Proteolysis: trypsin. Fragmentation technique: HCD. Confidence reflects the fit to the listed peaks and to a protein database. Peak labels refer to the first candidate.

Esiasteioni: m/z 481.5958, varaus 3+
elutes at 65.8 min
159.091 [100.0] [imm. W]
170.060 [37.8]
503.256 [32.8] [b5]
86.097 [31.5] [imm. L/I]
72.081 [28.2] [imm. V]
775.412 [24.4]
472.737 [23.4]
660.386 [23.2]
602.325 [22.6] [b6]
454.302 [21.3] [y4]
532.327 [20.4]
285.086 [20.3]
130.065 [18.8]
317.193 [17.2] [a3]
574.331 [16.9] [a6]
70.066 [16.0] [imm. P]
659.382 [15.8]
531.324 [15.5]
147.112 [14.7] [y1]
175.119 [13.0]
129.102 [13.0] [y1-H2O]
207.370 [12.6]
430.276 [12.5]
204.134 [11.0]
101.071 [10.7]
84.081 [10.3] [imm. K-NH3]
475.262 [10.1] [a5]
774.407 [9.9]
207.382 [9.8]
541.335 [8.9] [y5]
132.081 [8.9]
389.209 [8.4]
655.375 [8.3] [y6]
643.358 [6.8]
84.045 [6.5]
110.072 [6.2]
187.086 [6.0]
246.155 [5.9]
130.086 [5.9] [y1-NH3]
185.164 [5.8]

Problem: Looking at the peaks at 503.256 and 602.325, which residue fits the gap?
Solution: Between the peaks lies a gap of 99.069, matching valine (V), for which the residue mass is 99.068.

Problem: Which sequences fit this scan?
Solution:
#1 RTSSAVWNSPPLK, 0.99
Looks chimeric with: WDQTLAAR, 2+, precursor 480.75. Ions: y1 175.12, y2 246.16, y4 430.28, y5 531.32, y6 659.38, y7 774.41